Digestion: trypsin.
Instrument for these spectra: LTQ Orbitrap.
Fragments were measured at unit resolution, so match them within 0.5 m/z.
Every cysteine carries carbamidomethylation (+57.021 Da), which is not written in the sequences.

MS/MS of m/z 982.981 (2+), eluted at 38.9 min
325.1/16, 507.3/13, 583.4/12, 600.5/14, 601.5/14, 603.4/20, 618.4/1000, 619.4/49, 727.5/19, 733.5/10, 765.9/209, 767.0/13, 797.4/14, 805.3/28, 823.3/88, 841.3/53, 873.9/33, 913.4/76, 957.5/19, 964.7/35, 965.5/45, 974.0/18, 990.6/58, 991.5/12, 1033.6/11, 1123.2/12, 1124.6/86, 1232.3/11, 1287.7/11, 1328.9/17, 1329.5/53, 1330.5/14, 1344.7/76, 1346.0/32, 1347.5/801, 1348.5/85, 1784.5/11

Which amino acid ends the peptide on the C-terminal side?
R, that is, arginine.

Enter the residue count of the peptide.
A total of 17 residues.

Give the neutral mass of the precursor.
1963.947 Da. Working: subtract the proton mass 1.00728 from the m/z, then multiply by 2.

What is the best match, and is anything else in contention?
* FATDGEGYK(+6.02)PCDPQVIR(+6.02) (prob. 99%)

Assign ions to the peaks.
618.4 is y5, 619.4 is y5 iso1, 765.9 is y13++, 823.3 is b8-H2O, 841.3 is b8, 873.9 is y15++, 990.6 is y8, 991.5 is y8 iso1, 1124.6 is y9, 1329.5 is b12-H2O, 1344.7 is y11, 1347.5 is b12, 1348.5 is b12 iso1

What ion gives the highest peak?
m/z 618.4 is identified as y5, representing the last 5 residues (PQVIR), charge 1+.

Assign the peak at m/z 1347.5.
m/z 1347.5: b12, the first 12 residues (FATDGEGYKPCD), charge 1+.

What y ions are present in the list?
y5, y8, y9, y11, y13 and y15.